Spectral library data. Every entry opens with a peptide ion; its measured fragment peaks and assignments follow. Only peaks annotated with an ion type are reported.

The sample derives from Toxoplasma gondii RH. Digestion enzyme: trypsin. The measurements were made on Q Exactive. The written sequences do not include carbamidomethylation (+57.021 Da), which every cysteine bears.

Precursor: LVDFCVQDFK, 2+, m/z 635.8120
120.0810 17 imm(F)
129.1025 15 y1-H2O+
130.0863 6 y1-NH3+
133.0430 12 imm(C(cam))
147.1133 12 y1+
185.1653 100 a2+
213.1602 22 b2+
232.1115 5 internal-CV-CO
260.1072 6 internal-CV
294.1819 20 y2+
308.1083 5 internal-FC
328.1872 11 b3+
343.1620 3 internal-VQD
388.1674 2 internal-CVQ
409.2093 12 y3+
423.1328 14 internal-DFC
503.1892 5 internal-CVQD
519.2560 6 y4-H2O+
520.2385 9 y4-NH3+
522.2032 7 internal-VDFC
537.2672 10 y4+
796.3655 12 y6+
943.4437 9 y7+
1058.4586 14 y8+
P(correct): 0.99

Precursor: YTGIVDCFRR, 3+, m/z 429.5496
120.0811 6 imm(F)
136.0760 100 imm(Y)
143.1181 23 internal-GI-CO
171.1141 3 internal-GI
175.1192 16 y1+
237.1239 17 a2+
319.6635 23 y4++
426.7115 5 y6++
511.7656 21 y8++
562.2881 16 y9++
621.2894 3 y4-NH3+
736.3183 9 y5-NH3+
835.3839 6 y6-NH3+
P(correct): 0.99

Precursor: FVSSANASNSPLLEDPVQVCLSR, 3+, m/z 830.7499
175.1189 13 y1+
183.1502 11 internal-PL-CO
197.1291 7 internal-PV
211.1443 9 internal-PL
219.1491 21 a2+
228.1353 3 internal-VQ
243.1338 6 internal-LE
247.1443 14 b2+
262.1518 9 y2+
325.1887 10 internal-PVQ
334.1780 3 b3+
358.1616 6 internal-LED
375.2346 5 y3+
479.7603 7 y8++
535.2664 23 y4+
568.3005 10 internal-PLLED
634.3339 21 y5+
677.3253 5 b7+
762.3966 34 y6+
861.4693 11 y7+
947.4203 7 b10-H2O+
958.5165 100 y8+
965.4232 7 b10+
1055.5203 9 y9-H2O+
1073.5464 25 y9+
1202.5809 21 y10+
1315.6653 7 y11+
P(correct): 0.99